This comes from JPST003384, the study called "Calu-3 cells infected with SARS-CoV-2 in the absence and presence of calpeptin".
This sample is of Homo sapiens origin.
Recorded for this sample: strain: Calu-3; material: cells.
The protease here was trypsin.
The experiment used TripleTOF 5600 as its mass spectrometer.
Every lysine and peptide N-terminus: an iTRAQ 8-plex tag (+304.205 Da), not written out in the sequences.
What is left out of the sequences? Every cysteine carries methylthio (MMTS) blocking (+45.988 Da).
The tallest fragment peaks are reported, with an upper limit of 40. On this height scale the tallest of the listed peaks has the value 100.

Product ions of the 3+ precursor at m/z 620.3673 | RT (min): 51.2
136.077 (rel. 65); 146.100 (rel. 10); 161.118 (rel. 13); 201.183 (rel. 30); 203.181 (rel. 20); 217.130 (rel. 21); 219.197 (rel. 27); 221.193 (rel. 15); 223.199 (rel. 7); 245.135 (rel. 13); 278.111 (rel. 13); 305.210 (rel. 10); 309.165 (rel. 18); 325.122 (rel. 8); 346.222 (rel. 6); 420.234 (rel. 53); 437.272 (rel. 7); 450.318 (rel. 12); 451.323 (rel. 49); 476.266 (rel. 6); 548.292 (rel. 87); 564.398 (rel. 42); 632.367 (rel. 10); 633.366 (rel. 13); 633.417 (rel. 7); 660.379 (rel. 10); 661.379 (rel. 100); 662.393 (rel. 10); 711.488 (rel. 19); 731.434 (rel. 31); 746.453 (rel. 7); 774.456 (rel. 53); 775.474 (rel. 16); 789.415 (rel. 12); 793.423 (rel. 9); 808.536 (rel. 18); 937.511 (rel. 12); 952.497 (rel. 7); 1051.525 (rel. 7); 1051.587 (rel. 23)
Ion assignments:
* 136.077 = Y immonium
* 278.111 = YN internal
* 305.210 = intact tag
* 420.234 = b1
* 451.323 = y1
* 548.292 = b2
* 564.398 = y2
* 661.379 = b3
* 774.456 = b4
* 808.536 = y4
* 937.511 = b5
* 1051.587 = b6
Peptide: DQLLYNPFLK
ID confidence: 99%
Formula: C74[13C]14H139N19[15N]2O22 | Backbone bonds with an ion: 8 of 9 | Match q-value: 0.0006 | Organism: Homo sapiens | Precursor neutral mass: 1858.080 Da | Order taken from the database: P7-F8